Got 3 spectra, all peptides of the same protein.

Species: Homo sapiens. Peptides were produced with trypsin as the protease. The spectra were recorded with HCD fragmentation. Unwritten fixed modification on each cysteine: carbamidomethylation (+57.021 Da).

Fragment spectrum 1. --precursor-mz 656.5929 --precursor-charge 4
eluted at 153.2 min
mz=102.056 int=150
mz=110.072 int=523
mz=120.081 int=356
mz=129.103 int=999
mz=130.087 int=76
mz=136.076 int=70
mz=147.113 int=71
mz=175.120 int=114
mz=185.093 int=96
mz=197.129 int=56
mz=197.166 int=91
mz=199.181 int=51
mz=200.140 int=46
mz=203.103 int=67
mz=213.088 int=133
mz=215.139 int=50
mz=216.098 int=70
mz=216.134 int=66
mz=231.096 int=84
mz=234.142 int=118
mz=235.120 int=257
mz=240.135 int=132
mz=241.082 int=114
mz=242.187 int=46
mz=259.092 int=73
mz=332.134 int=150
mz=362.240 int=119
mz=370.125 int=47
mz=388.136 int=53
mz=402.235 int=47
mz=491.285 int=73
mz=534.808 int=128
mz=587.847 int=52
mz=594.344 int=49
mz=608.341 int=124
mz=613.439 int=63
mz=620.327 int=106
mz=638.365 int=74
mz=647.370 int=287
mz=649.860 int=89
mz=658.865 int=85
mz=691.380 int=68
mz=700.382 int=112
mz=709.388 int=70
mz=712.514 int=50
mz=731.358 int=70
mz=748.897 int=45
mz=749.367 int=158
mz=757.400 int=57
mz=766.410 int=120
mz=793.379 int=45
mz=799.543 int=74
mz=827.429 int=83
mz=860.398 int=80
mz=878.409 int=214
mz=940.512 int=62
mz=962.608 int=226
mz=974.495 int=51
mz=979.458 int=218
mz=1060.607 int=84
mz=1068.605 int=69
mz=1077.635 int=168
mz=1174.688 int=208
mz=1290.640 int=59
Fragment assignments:
- 129.10: y1-H2O
- 120.08: Imm-F
- 979.46: y8
- 878.41: y7
- 749.37: y6
- 102.06: Imm-E
- 534.81: b9++
- 608.34: b10++
- 766.41: b13++
- 362.24: y3
- 700.38: b12-H2O++
- 620.33: y5
- 649.86: b11-H2O++
- 658.87: b11++
- 860.40: y7-H2O
- 130.09: y1-NH3
- 491.29: y4
- 147.11: y1
- 731.36: y6-H2O
- 709.39: b12++
- 1068.61: b9
- 216.13: y2-H2O
- 757.40: b13-H2O++
- 388.14: internal EEE
- 370.13: internal EEE-H2O
- 242.19: b2
Best match: KLLEDRIAEFTTNLTEEEEKSK
Certainty: secure

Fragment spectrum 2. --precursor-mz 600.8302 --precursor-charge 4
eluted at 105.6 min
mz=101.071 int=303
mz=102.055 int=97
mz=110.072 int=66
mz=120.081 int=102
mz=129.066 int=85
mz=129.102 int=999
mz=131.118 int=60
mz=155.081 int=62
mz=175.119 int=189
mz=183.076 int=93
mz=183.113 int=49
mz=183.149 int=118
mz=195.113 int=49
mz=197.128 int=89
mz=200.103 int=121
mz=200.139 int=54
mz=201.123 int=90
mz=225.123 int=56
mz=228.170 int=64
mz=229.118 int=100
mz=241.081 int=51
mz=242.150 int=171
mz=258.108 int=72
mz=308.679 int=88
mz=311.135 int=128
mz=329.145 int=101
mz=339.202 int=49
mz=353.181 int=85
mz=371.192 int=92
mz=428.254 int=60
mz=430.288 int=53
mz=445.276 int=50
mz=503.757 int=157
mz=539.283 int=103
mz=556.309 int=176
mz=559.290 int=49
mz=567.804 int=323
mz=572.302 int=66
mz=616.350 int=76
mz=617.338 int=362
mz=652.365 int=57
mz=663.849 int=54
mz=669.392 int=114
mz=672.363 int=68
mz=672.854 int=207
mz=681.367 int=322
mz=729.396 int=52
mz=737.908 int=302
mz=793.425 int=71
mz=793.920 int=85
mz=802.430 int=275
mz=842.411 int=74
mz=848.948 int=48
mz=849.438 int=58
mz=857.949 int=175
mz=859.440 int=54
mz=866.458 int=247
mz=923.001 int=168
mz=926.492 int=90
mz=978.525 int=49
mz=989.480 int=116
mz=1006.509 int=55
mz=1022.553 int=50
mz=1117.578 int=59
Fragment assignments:
- 617.34: y10++
- 567.80: y9++
- 681.37: y11++
- 101.07: Imm-Q
- 737.91: y12++
- 802.43: y13++
- 866.46: y14++
- 672.85: y11-NH3++
- 175.12: y1
- 556.31: b5
- 857.95: y14-NH3++
- 242.15: internal QL
- 923.00: y15++
- 503.76: y8++
- 311.14: internal EAQ-H2O
- 200.10: internal AQ
- 989.48: y8-NH3
- 669.39: b6
- 539.28: b5-NH3
- 120.08: Imm-F
- 329.15: internal EAQ
- 229.12: internal VE
- 102.06: Imm-E
- 371.19: internal LQE
- 201.12: internal VE-CO
- 926.49: b8
- 308.68: y5++
- 793.92: y13-NH3++
- 353.18: internal LQE-H2O
- 616.35: y5
- 842.41: y7-NH3
- 258.11: internal QE
- 793.43: y13-H2O++
- 672.36: y11-H2O++
- 228.17: b2
- 428.25: b4
- 1117.58: y9-NH3
- 652.37: b6-NH3
- 1006.51: y8
- 859.44: y7
- 430.29: y3
- 729.40: y12-NH3++
- 1022.55: y17++
- 339.20: b3-H2O
- 559.29: y9-NH3++
- 978.53: y16-NH3++
Best match: KVEAQLQELQVKFNEGERVR
Certainty: secure

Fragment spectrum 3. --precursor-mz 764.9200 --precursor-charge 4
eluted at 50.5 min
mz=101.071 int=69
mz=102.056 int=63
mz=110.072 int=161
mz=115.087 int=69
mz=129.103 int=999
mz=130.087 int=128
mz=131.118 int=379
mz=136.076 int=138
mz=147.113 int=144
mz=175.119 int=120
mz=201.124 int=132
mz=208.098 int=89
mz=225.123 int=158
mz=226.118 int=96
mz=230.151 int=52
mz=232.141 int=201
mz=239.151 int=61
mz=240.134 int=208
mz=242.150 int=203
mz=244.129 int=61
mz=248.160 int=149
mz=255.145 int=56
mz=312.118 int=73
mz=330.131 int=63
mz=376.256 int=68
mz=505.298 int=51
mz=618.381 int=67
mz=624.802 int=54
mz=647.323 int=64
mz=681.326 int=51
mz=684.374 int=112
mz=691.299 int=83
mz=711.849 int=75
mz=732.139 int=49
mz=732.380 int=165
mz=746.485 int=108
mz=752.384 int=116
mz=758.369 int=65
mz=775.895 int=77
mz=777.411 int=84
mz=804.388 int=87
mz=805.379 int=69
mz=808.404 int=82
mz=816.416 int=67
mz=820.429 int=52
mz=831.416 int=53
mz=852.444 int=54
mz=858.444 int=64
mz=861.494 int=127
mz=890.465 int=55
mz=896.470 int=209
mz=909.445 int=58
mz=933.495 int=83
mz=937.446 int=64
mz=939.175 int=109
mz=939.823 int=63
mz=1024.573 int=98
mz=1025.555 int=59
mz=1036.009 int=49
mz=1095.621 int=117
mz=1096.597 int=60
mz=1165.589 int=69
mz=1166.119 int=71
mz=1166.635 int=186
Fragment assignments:
- 129.10: y1-H2O
- 896.47: b15++
- 242.15: b2
- 1166.64: y10
- 110.07: Imm-H
- 225.12: b2-NH3
- 248.16: y2
- 147.11: y1
- 136.08: Imm-Y
- 130.09: y1-NH3
- 861.49: y7
- 1095.62: y9
- 939.18: y24+++
- 746.49: y6
- 1024.57: y8
- 777.41: y20+++
- 101.07: Imm-Q
- 376.26: y3
- 618.38: y5
- 102.06: Imm-E
- 820.43: y21+++
- 230.15: y2-H2O
- 505.30: y4
Best match: LQKDLEGLSQRHEEKVAAYDKLEKTK
Certainty: probable

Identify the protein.
Myosin-9 (MYH9, P35579).